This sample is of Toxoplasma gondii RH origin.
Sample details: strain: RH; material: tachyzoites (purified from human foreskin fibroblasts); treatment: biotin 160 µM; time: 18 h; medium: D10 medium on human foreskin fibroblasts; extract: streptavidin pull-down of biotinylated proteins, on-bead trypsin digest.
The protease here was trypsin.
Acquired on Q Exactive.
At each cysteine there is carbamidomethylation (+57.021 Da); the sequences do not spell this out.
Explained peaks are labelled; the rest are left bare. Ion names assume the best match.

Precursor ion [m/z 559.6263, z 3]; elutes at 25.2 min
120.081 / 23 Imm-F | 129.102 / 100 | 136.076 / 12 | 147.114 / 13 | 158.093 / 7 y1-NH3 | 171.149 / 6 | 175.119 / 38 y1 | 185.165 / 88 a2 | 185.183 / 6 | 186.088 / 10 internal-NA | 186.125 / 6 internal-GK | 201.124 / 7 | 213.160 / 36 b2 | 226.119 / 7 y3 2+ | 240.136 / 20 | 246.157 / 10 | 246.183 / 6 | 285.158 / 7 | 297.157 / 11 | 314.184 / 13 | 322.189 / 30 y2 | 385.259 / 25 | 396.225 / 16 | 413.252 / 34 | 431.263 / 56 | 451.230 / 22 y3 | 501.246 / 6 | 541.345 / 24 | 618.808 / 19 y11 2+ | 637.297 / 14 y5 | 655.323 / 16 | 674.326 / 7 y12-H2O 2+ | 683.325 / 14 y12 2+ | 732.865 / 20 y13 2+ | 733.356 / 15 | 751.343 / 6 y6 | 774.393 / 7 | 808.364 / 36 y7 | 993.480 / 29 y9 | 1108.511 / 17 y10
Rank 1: IVVEKDGKGNADEFR (high, 99%)
Modifications: none
Molecular formula: C72H117N21O25
Theoretical neutral mass: 1675.8529 Da
Mass error: +2.5 ppm
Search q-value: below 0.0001
Source protein: Actin depolymerizing factor ADF (ADF, O15902)
Position in protein: 36-50
Stretches of unproven order: I1-V2, G7-K8, A11-D12